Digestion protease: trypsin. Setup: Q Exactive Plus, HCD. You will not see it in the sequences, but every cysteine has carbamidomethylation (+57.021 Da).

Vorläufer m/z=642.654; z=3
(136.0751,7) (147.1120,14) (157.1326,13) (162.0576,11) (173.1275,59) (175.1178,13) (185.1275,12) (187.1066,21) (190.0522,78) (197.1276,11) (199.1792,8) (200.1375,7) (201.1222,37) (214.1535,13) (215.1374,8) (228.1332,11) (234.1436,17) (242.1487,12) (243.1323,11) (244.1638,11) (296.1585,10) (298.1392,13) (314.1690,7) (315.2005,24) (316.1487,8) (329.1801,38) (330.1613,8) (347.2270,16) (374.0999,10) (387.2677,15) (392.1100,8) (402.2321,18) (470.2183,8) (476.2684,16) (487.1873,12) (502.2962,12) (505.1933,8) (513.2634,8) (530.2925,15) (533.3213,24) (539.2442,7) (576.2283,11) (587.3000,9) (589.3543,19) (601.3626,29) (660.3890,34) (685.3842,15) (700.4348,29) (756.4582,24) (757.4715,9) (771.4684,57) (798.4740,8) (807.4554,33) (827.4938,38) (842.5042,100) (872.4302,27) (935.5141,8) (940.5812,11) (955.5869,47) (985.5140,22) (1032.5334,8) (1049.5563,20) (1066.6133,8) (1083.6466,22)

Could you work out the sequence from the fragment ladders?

With a charge of 3+, the precursor at m/z 642.654 amounts to 1924.940 Da as a neutral molecule.

The y-ion series, read from the C-terminus, with a start of 19.018 (water plus a proton):
y1 147.1120: +128.0942 = K
y2 234.1436: +87.0316 = S
y3 347.2270: +113.0834 = L/I
y4 476.2684: +129.0414 = E
y5 589.3543: +113.0859 = L/I
y6 660.3890: +71.0347 = A
y7 807.4554: +147.0664 = F
y8 935.5141: +128.0587 = Q
y9 1049.5563: +114.0422 = N
Difference between MH+ and the last y ion: 876.39 = a gap that this step does not resolve

The b ladder begins at 1.007 (a proton) and is read from the N-terminus:
b1 190.0522: +189.0449 = M(+15.99) with the terminal +42.01
b3 392.1100: +202.0578 = possibly A + M, or D + S
b4 505.1933: +113.0833 = L/I
b5 576.2283: +71.0350 = A

From b 576.2283, y 1049.5563 and the neutral mass: 301.17 = a gap that this step does not resolve

Reading, N- to C-terminus: [+42.0106]-M[+15.9949](202.0578 Da)LA(301.17 Da)NQFALELSK (unresolved stretches are given as masses). Mass does not tell L from I, so L stands for either.

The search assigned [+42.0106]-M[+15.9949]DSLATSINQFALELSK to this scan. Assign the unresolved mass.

202.0578 = DS (calculated 202.059)
301.17 = TSI (calculated 301.164)
Its calculated mass is 1924.945 Da, and the precursor gives 1924.940.

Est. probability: 99%
Matched peaks:
mz,ion
147.1120,y1
234.1436,y2
347.2270,y3
476.2684,y4
589.3543,y5
660.3890,y6
807.4554,y7
935.5141,y8
1049.5563,y9
190.0522,b1
392.1100,b3
505.1933,b4
576.2283,b5
1032.5334,y9-NH3
374.0999,b3-H2O
487.1873,b4-H2O
162.0576,a1
296.1585,internal-ALE-H2O
298.1392,internal-DSL-H2O
314.1690,internal-ALE
316.1487,internal-DSL
330.1613,internal-ELS